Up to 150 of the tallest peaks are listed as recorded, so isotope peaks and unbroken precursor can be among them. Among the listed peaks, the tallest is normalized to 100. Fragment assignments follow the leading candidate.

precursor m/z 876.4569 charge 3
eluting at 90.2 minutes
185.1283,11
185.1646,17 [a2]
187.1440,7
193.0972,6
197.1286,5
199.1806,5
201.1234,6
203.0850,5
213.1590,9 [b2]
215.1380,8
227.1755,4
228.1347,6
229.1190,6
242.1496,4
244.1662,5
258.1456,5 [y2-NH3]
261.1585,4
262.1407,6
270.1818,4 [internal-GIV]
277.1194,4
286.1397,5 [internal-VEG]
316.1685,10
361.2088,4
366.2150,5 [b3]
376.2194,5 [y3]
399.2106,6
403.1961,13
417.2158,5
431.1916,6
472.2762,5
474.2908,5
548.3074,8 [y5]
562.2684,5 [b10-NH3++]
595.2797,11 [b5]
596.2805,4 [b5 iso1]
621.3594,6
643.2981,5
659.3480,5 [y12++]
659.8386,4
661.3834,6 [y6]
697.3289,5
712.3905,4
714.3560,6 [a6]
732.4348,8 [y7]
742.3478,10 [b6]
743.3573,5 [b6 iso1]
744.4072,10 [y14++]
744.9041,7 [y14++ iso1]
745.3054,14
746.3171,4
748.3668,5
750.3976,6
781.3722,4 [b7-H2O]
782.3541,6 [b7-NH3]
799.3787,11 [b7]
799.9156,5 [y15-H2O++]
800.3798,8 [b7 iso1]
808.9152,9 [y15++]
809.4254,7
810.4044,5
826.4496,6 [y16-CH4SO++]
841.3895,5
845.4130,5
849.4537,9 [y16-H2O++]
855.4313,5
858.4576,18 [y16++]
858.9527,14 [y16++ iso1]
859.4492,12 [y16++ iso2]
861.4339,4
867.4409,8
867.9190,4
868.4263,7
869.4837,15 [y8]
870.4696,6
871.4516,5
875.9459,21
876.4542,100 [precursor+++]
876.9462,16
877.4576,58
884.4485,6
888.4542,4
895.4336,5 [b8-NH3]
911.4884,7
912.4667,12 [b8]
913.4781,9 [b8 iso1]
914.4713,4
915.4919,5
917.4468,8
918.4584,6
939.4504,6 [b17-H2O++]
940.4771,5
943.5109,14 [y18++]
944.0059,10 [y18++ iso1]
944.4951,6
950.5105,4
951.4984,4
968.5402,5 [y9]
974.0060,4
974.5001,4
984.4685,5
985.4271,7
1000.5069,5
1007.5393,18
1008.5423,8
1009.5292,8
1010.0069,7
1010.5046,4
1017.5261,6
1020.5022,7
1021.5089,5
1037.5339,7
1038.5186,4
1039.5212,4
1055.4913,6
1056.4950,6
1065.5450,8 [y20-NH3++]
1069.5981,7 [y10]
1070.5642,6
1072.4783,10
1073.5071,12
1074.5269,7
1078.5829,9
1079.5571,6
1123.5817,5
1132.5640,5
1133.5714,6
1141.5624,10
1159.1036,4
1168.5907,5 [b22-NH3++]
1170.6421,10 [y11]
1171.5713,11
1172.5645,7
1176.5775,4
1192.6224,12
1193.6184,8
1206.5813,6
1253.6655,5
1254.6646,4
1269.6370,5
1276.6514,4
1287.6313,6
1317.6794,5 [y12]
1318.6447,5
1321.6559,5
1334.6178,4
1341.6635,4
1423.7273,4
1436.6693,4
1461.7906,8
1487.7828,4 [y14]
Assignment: VIH[+15.9949]DNFGIVEGLM[+15.9949]TTVHAITATQK [fairly confident, 85%]
Modified residues: oxidation on H3 and oxidation on M13; Monoisotopic mass: 2626.3425 Da; Error: +2.4 ppm; Bonds covered: 17 of 23; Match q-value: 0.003; Precursor neutral mass: 2626.349 Da

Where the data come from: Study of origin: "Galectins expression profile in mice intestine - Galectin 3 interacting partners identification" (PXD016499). The sample was sourced from Mus musculus. Protein cleavage by trypsin. MS2 fragmentation method: HCD.